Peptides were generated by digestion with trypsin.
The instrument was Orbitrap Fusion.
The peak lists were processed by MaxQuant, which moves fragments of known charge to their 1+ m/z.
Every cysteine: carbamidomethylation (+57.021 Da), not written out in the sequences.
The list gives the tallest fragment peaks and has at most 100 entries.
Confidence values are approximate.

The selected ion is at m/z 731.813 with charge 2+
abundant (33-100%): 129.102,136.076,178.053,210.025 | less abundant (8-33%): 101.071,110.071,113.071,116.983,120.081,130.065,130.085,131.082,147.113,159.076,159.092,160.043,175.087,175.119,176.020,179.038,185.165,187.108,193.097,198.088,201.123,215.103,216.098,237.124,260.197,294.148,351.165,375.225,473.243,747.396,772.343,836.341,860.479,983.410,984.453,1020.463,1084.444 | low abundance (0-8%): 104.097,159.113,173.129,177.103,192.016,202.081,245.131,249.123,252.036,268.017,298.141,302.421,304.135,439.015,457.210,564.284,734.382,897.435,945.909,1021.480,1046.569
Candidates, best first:
* ASGYTFTDYYM(+15.99)K, probability 0.99
PTMs: oxidation on M11
Chemical formula: C67H91N13O22S
Calculated mass: 1461.6122 Da
Matched intensity: 37%
Bonds covered: 8 of 11
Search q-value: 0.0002
Observed mass: 1461.611 Da
Labelled peaks:
* 120.081 = Imm-F
* 129.102 = y1-H2O+
* 130.085 = y1-NH3+
* 131.082 = a2+
* 136.076 = Imm-Y
* 147.113 = y1+
* 159.076 = b2+
* 198.088 = b3-H2O+
* 216.098 = b3+
* 294.148 = y2+
* 457.210 = y3+
* 836.341 = y6+
* 983.410 = y7+
* 1020.463 = y8-CH4SO+
* 1084.444 = y8+